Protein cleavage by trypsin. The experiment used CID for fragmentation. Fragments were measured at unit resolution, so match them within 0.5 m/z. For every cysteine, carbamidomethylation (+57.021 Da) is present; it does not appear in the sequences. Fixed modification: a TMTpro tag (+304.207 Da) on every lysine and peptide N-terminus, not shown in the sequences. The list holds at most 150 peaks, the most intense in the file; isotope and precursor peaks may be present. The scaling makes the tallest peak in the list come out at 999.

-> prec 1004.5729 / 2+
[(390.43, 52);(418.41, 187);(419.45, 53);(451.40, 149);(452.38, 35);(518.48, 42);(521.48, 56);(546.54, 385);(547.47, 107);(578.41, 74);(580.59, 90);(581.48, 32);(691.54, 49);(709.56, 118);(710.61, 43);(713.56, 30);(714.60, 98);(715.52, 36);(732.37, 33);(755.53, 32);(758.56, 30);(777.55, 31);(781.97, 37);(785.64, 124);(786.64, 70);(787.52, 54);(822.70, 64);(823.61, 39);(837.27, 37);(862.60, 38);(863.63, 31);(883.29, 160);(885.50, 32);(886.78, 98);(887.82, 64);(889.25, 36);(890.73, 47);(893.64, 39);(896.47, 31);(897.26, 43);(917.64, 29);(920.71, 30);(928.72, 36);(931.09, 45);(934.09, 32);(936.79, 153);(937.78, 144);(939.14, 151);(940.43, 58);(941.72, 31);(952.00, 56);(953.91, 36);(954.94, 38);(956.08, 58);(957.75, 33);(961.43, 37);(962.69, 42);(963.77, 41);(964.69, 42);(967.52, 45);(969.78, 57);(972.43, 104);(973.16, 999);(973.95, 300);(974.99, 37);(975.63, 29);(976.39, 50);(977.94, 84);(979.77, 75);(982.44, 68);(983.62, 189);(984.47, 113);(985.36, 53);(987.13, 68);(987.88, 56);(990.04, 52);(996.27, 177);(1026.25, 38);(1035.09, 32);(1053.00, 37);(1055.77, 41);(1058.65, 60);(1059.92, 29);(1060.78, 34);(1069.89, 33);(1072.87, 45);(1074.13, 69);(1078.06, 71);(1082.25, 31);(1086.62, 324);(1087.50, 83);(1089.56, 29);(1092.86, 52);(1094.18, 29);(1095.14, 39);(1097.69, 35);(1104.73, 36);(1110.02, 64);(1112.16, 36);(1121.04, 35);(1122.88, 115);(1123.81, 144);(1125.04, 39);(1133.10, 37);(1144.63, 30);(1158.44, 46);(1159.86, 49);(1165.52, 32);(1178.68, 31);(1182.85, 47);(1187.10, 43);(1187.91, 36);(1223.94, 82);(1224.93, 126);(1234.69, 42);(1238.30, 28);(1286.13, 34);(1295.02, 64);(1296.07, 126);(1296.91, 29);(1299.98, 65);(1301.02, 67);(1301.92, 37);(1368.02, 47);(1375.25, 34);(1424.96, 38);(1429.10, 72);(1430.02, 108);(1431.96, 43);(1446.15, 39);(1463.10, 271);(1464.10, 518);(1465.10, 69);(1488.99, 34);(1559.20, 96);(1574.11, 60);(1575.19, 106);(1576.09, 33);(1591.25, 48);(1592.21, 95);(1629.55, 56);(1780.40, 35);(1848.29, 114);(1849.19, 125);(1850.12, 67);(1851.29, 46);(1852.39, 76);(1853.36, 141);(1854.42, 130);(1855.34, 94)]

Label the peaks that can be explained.
451.40 y1; 580.59 y2; 709.56 y3; 822.70 y4; 936.79 y5; 1122.88 y6; 1223.94 y7; 1463.10 y10; 418.41 b1; 546.54 b2; 714.60 b4; 785.64 b5; 886.78 b6; 1072.87 b7; 1299.98 b9; 691.54 y3-H2O; 1104.73 y6-H2O; 1055.77 b7-NH3; 390.43 a1; 518.48 a2; 419.45 b1 13C; 452.38 y1 13C; 547.47 b2 13C; 581.48 y2 13C; 710.61 y3 13C; 715.52 b4 13C; 786.64 b5 13C; 823.61 y4 13C; 887.82 b6 13C; 1301.02 b9 13C

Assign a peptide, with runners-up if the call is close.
{"LQPAATWNLEEK": 0.99}

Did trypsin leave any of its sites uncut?
No.

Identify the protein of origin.
F-BAR domain only protein 1 (FCHO1, O14526), residues 803 to 814.